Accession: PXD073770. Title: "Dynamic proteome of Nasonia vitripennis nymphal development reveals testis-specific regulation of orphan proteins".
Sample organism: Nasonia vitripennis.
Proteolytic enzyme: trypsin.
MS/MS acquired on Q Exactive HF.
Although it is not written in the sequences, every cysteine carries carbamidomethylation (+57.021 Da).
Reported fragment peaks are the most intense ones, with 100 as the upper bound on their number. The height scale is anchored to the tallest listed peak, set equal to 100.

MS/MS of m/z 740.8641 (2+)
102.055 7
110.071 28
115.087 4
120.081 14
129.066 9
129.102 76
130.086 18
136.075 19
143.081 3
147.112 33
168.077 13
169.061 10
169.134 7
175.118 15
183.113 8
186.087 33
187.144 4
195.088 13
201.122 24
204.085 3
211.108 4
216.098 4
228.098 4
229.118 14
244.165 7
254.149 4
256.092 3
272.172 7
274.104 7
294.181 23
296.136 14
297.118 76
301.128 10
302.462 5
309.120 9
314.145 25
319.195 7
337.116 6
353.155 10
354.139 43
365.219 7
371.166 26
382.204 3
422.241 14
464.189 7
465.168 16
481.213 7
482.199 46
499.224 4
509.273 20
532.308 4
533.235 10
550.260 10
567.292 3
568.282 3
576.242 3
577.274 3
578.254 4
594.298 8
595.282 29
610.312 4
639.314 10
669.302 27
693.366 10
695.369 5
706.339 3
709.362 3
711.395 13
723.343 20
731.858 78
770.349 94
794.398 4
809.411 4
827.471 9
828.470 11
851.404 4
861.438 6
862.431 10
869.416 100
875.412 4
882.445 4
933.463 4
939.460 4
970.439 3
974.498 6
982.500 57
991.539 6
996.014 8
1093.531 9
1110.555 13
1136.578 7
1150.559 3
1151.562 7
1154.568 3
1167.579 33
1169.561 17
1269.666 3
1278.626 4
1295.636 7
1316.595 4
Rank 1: QGQGQIVTCSGAFK, probability 99%
Molecular formula: C62H101N19O21S
Calculated mass: 1479.7140 Da
Share of listed intensity explained: 71%
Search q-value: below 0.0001
Organism: Nasonia vitripennis
Neutral mass: 1479.714 Da
Order taken from the database: Q1-G2
Fragment ions:
y1	147.112
y2	294.181
y3	365.219
y4	422.241
y5	509.273
y6	669.302
y7	770.349
y8	869.416
y9	982.500
y10	1110.555
y11	1167.579
y12	1295.636
b2	186.087
b3	314.145
b4	371.166
b5	499.224
y1-H2O	129.102
y1-NH3	130.086
y8-H2O	851.404
y10-NH3	1093.531
y11-NH3	1150.559
y12-H2O++	639.314
b2-H2O	168.077
b2-NH3	169.061
b3-H2O	296.136
b3-NH3	297.118
b4-H2O	353.155
b4-NH3	354.139
b5-H2O	481.213
b5-NH3	482.199
b6-H2O	594.298
b6-NH3	595.282
b7-H2O	693.366
b13-H2O	1316.595
precursor-H2O++	731.858
GA internal	129.066
VT-H2O internal	183.113
VT internal	201.122
SGA internal	216.098
imm(F)	120.081